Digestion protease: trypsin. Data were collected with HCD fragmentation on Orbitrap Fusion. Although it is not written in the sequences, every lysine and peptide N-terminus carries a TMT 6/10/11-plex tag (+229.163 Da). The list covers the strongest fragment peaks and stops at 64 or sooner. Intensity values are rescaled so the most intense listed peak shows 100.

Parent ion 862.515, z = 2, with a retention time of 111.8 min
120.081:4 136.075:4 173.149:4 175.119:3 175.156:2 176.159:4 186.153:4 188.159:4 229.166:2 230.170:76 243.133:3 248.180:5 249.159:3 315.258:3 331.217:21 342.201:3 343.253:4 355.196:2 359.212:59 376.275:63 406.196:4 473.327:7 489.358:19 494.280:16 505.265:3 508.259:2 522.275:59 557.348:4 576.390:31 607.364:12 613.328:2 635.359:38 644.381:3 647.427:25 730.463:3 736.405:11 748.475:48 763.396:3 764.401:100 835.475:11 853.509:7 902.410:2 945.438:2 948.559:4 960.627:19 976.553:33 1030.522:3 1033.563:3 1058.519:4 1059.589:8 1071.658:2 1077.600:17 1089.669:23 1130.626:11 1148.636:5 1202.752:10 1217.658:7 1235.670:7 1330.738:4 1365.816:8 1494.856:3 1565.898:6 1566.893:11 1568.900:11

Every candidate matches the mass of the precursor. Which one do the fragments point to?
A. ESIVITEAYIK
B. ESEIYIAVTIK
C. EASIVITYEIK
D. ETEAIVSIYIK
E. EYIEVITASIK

(E)

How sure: 0.99
Ion assignments: imm Y 136.075, tag ion 230.170, internal IE 243.133, a1 331.217, internal IEV 342.201, b1 359.212, y1 376.275, internal YIE 406.196, y2 489.358, a2 494.280, internal YIEV 505.265, b2 522.275, y3 576.390, a3 607.364, b3 635.359, y4 647.427, y5-H2O 730.463, a4 736.405, y5 748.475, b4 764.401, p-H2O^2 853.509, a6 948.559, y7 960.627, b6 976.553, b7-H2O 1059.589, y8-H2O 1071.658, b7 1077.600, y8 1089.669, b8-H2O 1130.626, b8 1148.636, y9 1202.752, b9-H2O 1217.658, b9 1235.670, b10-H2O 1330.738, y10 1365.816